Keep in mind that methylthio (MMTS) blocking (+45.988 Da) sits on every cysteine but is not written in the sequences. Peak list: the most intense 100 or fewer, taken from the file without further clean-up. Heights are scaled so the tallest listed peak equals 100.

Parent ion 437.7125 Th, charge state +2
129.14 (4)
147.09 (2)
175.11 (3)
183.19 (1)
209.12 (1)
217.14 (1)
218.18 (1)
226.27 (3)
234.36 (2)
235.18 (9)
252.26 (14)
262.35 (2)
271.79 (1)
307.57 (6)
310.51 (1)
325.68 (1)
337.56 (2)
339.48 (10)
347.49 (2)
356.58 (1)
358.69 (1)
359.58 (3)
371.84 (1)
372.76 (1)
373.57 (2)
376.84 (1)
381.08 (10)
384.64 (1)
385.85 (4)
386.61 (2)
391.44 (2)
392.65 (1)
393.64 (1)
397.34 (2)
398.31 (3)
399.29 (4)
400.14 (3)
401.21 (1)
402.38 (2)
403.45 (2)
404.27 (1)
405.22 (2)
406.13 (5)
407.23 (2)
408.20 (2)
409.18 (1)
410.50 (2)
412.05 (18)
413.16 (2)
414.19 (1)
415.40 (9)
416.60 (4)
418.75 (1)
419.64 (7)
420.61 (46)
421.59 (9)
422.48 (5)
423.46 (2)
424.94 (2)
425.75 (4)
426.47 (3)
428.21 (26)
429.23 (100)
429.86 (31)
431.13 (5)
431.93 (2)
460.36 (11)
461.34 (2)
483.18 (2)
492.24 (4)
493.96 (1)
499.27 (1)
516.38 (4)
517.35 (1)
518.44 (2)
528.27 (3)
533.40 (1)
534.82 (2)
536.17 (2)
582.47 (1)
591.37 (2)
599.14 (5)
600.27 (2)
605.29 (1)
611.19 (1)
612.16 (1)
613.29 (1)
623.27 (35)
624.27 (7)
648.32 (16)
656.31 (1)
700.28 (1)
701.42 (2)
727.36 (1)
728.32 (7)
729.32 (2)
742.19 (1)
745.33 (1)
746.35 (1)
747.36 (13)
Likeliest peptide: NHYTPSR
Conf.: 98%
Other possibilities: none in contention
Calculated monoisotopic mass: 873.4093 Da | Cleavages seen: 5 of 6 | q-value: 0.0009 | Protein match: Mitochondrial-processing peptidase subunit alpha (BEMITA_LOCUS7211, A0A9P0F3L7) | Protein positions: 302-308 | Residues the ladder does not order: P5-S6
Peak identities: 175.11 y1, 460.36 y4, 623.27 y5, 381.08 y6²⁺, 252.26 b2, 415.40 b3, 516.38 b4, 235.18 b2-NH3, 397.34 b3-H2O, 398.31 b3-NH3, 461.34 y4 13C, 517.35 b4 13C, 624.27 y5 13C

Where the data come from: The sample is from Bemisia tabaci. Conditions of this sample: material: whole adult insects; medium: cotton seedlings. Proteins were cut into peptides with trypsin. Analysis was carried out on LTQ Orbitrap Velos. Fragments were measured at unit resolution, so match them within 0.5 m/z.